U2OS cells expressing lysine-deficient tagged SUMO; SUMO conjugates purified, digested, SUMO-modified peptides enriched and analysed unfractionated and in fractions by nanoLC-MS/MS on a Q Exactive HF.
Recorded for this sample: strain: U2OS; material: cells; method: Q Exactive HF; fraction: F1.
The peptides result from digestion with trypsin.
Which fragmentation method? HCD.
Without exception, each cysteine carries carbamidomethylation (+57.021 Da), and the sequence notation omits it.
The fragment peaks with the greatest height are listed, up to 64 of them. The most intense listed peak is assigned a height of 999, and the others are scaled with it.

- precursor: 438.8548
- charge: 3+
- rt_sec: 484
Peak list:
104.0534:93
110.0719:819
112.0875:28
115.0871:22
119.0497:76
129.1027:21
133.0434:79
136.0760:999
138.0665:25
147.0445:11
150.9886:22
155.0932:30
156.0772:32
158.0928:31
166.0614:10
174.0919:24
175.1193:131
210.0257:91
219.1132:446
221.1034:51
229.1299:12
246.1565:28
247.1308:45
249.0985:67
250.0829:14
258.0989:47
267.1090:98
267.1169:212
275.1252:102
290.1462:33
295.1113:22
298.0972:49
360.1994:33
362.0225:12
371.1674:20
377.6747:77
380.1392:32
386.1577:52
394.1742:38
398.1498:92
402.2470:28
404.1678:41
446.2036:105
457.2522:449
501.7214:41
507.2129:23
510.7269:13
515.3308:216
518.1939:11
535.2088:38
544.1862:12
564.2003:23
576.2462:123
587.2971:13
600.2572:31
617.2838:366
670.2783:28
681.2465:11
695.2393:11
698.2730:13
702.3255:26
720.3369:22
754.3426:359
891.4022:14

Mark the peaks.
104.0534 immonium M | 110.0719 immonium H | 112.0875 immonium R-NH3 | 133.0434 immonium C(cam) | 136.0760 immonium Y | 158.0928 y1-NH3 | 175.1193 y1 | 229.1299 y4++ | 246.1565 y2 | 247.1308 internal HH-CO | 249.0985 internal EH-H2O | 267.1090 internal EH | 267.1169 a2 | 275.1252 internal HH | 295.1113 b2 | 298.0972 internal HC | 360.1994 y3 | 377.6747 y6++ | 380.1392 internal MEH-H2O | 386.1577 internal EHH-H2O | 398.1498 internal MEH | 404.1678 internal EHH | 446.2036 y7++ | 457.2522 y4 | 501.7214 y8-H2O++ | 510.7269 y8++ | 535.2088 b8++ | 564.2003 internal EHHC | 576.2462 y9++ | 600.2572 y5-NH3 | 617.2838 y5 | 670.2783 a5 | 698.2730 b5 | 754.3426 y6 | 891.4022 y7

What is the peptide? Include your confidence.
1. YMEHHCPNAR 99%

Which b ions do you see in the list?
b2, b5 and b8.

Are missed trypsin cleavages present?
Count: 0.

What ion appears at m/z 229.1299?
The ion y4++ gives the peak at m/z 229.1299; it corresponds to the last 4 residues (PNAR), charge 2+.

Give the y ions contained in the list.
y1, y2, y3, y4, y5, y6, y7, y8 and y9.